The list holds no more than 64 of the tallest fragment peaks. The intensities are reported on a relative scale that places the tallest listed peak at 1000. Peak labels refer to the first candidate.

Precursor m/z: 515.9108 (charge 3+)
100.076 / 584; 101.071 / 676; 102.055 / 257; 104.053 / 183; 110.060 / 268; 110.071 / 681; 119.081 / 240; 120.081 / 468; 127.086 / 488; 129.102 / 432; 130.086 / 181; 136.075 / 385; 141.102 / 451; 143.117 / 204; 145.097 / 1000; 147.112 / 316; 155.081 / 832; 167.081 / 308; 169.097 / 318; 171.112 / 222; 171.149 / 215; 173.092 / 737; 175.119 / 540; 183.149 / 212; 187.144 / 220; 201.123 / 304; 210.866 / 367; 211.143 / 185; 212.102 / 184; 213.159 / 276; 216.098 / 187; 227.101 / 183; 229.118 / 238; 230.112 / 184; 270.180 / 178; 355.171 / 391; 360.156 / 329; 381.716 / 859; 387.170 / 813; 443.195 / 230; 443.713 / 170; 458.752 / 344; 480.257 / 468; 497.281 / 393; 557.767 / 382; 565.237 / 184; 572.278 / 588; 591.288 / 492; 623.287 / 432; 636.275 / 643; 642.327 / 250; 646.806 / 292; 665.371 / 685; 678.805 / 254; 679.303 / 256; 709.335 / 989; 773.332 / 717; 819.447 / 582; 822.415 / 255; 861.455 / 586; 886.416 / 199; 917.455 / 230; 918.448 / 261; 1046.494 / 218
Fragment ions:
175.12 → y1 +R
565.24 → y4 +ENM[Oxidation]
636.28 → y5 +A
773.33 → y6 +H
387.17 → y6(2+)
886.42 → y7 +I
443.71 → y7(2+)
557.77 → y9(2+) +DI
623.29 → y10(2+) +M
173.09 → b2 +AT
572.28 → y5-64
709.34 → y6-64
355.17 → y6-64(2+)
822.42 → y7-64
591.29 → y10-64(2+)
678.81 → y11-17(2+)
155.08 → b2-18
145.10 → a2
360.16 → internal-MDI
101.07 → imm(Q)
102.06 → imm(E)
104.05 → imm(M)
110.07 → imm(H)
679.30 → y11-17(2+)+i
Hits:
1) ATQMDIIHAENM[Oxidation]R | 99%
Modifications: oxidation on M12; Theoretical neutral mass: 1544.7075 Da; Precursor error: +2.0 ppm; Intensity explained: 48%; Neutral mass: 1544.711 Da; Order not fixed by the main ion series: A1-T2, D5-I6, E10-M12

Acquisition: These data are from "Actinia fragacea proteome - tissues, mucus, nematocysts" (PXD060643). Species: Actinia fragacea. Experimental condition: extract: SDT buffer protein extract, trypsin digest. Protease: trypsin. Run on Q Exactive HF.